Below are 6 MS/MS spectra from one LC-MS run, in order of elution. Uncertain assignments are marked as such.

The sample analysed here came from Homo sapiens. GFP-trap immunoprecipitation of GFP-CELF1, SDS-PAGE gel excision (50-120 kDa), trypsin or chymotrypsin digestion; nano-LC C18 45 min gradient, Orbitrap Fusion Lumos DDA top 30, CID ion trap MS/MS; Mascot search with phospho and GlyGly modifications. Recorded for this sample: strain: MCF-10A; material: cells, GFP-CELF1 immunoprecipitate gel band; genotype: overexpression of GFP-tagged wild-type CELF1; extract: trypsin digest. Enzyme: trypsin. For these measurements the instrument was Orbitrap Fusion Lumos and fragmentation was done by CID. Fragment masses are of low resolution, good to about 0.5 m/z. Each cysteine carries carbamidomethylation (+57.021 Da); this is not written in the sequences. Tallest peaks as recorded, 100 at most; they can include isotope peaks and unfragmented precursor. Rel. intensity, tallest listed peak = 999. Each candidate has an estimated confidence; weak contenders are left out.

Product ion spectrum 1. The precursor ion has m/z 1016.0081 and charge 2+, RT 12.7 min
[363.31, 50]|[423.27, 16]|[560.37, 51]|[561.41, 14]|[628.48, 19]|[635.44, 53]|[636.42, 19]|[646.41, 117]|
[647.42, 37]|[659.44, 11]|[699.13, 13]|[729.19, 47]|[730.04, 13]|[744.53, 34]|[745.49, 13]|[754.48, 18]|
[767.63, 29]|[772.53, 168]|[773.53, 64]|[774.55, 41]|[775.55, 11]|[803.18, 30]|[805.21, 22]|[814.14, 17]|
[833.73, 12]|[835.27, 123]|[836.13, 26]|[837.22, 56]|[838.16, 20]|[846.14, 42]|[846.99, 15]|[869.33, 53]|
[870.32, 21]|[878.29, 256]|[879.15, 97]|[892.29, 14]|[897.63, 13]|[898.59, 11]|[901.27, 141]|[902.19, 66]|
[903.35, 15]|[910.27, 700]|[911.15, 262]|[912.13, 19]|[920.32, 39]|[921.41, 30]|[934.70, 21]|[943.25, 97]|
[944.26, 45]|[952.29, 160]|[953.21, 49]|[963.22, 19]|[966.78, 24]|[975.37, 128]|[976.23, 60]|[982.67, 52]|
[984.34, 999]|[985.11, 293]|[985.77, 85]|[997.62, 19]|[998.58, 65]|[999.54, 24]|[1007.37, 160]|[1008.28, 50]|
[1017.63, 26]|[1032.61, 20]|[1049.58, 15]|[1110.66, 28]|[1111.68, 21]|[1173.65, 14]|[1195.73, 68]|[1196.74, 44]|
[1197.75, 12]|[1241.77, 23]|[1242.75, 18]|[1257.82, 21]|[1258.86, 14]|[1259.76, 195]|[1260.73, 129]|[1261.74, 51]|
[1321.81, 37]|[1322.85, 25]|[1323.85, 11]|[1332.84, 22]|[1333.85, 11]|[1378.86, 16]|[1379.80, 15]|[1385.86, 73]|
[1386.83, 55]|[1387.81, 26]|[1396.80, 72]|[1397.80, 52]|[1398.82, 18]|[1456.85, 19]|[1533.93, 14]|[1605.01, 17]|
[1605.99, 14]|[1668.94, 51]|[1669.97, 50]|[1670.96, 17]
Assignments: y3 +SEK 363.31, y6 +PAD 646.41, y7 +K 774.55, y11 1259.76, y12 +H 1396.80, y13++ +H 767.63, y16++ +PGM 910.27, y17++ +L 966.78, b6 635.44, b7 +H 772.53, b9 +PI 982.67, b10 +Q 1110.66, b11 +M[Oxidation] 1257.82, b12 +K 1385.86, b15 +PAD 1668.94, b15++ 835.27, b17++ +SE 943.25, y11-H2O 1241.77, y16-H2O++ 901.27, a7 744.53, prec-H2O++ 1007.37, b6 isotope 636.42, y6 isotope 647.42, b7 isotope 773.53, y7 isotope 775.55, b10 isotope 1111.68, b11 isotope 1258.86, y11 isotope 1260.73, b12 isotope 1386.83, y12 isotope 1397.80, b15 isotope 1669.97
Putative peptide: VLPGMHHPIQM[Oxidation]KPADSEK
Assignment confidence: 99%

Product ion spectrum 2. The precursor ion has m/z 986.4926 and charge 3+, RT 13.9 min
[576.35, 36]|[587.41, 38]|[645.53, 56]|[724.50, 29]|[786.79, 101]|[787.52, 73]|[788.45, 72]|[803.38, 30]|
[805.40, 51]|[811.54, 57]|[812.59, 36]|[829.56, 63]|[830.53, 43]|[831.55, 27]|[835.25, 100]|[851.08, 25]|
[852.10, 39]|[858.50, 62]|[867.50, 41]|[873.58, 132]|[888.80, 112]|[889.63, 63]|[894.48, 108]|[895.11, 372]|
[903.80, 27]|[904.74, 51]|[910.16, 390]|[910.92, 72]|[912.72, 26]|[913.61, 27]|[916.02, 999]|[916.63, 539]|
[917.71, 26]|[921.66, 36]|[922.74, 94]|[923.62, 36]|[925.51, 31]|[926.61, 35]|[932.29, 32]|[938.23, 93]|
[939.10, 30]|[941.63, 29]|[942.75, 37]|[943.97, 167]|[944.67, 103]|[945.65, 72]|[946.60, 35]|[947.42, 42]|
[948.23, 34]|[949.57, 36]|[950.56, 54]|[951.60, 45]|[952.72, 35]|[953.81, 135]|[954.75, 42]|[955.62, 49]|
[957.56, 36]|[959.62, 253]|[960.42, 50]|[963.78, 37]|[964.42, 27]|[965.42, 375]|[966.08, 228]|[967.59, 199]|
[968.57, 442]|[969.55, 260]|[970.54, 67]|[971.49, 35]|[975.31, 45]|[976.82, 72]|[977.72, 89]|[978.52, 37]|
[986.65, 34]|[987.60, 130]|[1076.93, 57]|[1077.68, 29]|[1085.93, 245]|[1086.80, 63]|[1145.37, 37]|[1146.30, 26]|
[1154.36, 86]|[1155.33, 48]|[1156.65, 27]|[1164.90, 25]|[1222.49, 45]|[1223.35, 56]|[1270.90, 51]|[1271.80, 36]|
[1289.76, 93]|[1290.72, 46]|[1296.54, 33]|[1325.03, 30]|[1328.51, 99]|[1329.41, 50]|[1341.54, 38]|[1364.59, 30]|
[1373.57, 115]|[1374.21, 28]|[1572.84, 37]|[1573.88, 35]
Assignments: y11 1289.76, y14 +PAD 1572.84, y14++ 786.79, y16++ +MK 916.63, y19++ +PIQ 1085.93, y20++ +H 1154.36, y24++ 1373.57, y24+++ 916.02, y25+++ +L 953.81, b15++ 835.25, b24++ 1328.51, b25+++ +R 938.23, y11 isotope 1290.72, y14 isotope 1573.88
Putative peptide: VLPGM[Oxidation]HHPIQMKPADSEKNNAVEDRK
Assignment confidence: 98%

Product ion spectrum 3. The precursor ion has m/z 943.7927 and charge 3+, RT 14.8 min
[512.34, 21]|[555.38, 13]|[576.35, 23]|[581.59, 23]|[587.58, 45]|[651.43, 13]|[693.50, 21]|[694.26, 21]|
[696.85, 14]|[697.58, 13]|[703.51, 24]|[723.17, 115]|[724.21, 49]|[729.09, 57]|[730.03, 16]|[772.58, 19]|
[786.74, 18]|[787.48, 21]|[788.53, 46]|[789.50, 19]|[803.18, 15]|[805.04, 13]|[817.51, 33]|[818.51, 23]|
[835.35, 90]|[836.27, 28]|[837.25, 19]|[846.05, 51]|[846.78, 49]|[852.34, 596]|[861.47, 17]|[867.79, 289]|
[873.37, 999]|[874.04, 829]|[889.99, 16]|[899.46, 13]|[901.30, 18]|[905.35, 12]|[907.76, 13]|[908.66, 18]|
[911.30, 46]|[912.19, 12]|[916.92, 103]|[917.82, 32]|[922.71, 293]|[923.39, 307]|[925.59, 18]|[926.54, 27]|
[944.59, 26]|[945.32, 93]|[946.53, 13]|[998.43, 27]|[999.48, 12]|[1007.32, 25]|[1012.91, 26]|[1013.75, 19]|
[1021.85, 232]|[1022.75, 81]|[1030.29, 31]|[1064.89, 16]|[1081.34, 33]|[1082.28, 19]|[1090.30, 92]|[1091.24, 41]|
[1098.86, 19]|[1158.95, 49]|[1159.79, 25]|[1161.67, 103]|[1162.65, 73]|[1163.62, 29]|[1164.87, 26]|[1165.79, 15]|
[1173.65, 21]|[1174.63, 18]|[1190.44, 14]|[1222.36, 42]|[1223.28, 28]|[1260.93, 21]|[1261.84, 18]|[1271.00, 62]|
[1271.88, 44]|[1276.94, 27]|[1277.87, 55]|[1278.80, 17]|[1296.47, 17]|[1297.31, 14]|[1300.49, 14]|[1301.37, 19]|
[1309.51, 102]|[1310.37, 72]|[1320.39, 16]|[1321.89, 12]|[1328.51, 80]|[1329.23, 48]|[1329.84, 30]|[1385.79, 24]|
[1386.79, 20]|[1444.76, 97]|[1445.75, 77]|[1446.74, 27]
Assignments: y6 703.51, y7 +N 817.51, y10 +SEK 1161.67, y13 +PAD 1444.76, y13++ 723.17, y15++ +MK 852.34, y16++ +Q 916.92, y18++ +PI 1021.85, y19++ +H 1090.30, y23++ 1309.51, y23+++ 873.37, b7 788.53, b12 1385.79, b12++ 693.50, b18++ 1007.32, b24++ 1328.51, b7 isotope 789.50, y10 isotope 1162.65, b12 isotope 1386.79, y13 isotope 1445.75
Putative peptide: VLPGM[Oxidation]HHPIQMKPADSEKNNAVEDR
Assignment confidence: 98%

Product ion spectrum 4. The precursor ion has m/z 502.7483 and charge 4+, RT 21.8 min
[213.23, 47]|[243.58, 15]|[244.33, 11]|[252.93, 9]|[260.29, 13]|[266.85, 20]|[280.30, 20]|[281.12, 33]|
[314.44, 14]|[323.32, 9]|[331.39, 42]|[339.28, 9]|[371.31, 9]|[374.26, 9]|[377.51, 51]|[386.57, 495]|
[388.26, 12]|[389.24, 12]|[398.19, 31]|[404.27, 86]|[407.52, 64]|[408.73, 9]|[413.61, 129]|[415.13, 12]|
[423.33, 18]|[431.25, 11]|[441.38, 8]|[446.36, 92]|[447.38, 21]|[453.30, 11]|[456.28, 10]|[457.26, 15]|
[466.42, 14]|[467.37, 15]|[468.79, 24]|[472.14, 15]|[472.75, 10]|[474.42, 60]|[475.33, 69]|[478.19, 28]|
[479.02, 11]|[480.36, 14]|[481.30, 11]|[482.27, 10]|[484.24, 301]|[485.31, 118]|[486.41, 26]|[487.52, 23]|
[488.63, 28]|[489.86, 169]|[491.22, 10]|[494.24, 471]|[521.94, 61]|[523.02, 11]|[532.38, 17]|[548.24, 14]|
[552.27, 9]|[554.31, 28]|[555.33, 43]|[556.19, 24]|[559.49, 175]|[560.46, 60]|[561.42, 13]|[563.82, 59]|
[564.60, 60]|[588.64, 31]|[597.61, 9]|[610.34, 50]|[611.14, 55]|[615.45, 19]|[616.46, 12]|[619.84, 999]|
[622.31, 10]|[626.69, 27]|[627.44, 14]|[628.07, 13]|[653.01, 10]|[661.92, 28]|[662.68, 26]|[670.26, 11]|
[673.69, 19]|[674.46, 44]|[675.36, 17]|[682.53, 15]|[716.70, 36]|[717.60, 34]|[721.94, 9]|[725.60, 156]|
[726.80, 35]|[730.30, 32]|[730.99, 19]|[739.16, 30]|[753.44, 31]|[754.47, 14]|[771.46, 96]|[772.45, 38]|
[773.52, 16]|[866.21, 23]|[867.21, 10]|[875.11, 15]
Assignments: y3 +AIK 331.39, y4 +D 446.36, y5 +L 559.49, y6 +D 674.46, y7 +P 771.46, y7++ 386.57, y13++ 739.16, b10++ 555.33, b11+++ +Q 413.61, b13++ +PD 725.60, b13+++ 484.24, y7-H2O 753.44, y4 isotope 447.38, y5 isotope 560.46, y6 isotope 675.36, y7-H2O isotope 754.47, y7 isotope 772.45
Putative peptide: KMNGTLDHPDQPDLDAIK
Assignment confidence: 99%

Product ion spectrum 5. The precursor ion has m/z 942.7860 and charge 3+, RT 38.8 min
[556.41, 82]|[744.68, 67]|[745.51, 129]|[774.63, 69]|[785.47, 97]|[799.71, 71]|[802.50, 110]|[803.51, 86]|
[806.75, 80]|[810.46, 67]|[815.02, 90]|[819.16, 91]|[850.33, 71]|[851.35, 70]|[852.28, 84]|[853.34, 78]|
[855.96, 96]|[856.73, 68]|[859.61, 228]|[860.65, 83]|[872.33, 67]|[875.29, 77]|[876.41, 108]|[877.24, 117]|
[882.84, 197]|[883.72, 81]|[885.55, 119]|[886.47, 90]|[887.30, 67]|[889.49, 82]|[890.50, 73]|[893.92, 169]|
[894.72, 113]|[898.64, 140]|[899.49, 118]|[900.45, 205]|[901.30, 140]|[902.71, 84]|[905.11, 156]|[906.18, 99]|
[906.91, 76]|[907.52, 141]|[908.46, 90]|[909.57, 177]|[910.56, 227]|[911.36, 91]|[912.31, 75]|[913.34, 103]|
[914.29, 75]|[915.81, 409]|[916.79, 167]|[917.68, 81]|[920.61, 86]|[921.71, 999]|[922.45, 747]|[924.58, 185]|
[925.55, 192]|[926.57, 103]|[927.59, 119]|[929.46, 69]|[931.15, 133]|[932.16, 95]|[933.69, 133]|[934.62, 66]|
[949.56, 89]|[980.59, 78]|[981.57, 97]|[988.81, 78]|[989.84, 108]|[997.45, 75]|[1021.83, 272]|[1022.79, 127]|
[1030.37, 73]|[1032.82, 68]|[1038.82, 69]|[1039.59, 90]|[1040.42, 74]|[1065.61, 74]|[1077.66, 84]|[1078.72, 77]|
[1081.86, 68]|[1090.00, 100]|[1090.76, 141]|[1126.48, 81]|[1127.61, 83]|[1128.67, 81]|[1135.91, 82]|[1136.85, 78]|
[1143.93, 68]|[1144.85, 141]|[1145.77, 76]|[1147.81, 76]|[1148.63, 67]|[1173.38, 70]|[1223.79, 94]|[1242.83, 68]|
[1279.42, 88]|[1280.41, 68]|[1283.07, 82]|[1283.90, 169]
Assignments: y5 556.41, y7 +FV 802.50, y8 +M[Oxidation] 949.56, y9 +K 1077.66, y13++ 745.51, y16++ +QPD 915.81, y18++ +PD 1021.83, y19++ +H 1090.00, y20++ +D 1147.81, y23++ +GTL 1283.07, b9 997.45, b15++ 819.16, b7 or y7-NH3 785.47
Putative peptide: M[Oxidation]NGTLDHPDQPDLDAIKM[Oxidation]FVGQVPR
Assignment confidence: 99%

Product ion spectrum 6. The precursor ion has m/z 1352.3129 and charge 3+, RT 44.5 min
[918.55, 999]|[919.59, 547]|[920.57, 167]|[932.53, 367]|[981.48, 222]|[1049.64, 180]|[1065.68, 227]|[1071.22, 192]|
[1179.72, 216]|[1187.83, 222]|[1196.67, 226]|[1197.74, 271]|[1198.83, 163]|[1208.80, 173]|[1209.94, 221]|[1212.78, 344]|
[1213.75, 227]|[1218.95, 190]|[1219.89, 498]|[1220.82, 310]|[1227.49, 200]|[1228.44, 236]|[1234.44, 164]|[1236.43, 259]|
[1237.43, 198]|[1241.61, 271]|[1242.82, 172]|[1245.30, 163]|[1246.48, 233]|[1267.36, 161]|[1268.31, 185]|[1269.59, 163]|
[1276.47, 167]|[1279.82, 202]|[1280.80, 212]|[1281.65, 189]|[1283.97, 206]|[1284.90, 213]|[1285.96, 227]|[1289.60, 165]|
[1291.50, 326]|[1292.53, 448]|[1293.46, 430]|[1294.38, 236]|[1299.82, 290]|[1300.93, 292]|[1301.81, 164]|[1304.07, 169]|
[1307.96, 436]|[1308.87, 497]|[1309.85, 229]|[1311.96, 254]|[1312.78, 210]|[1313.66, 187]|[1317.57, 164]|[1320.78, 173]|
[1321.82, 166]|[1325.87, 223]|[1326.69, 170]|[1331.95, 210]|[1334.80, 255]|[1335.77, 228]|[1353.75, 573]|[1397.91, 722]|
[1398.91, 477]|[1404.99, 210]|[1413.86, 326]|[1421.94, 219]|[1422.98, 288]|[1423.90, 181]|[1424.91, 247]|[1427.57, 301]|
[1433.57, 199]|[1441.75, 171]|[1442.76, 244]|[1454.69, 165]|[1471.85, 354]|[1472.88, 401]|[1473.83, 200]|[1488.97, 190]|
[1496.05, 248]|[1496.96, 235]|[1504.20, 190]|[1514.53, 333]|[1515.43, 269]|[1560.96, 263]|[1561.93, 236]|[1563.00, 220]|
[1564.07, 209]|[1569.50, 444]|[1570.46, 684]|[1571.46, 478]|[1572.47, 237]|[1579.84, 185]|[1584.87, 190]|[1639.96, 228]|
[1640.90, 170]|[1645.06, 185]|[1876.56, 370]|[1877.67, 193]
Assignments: y9 918.55, y10 +M 1049.64, y11 +F 1196.67, y13 +QM[Oxidation] 1471.85, y14 +L 1584.87, y23++ 1307.96, y26++ +YHL 1514.53, b13 1441.75, b21++ 1179.72, b22++ +L 1236.43, b23++ +L 1292.53, b27++ 1569.50, y13-NH3 1454.69, y9 isotope 919.59, y13 isotope 1472.88
Putative peptide: EGPEGANLFIYHLPQEFGDQDLLQM[Oxidation]FMPFGNVVSAK
Assignment confidence: 45%
Not ruled out: EGPEGANLFIYHLPQEFGDQDLLQMFM[Oxidation]PFGNVVSAK (45%)
These differ only in where the modification sits.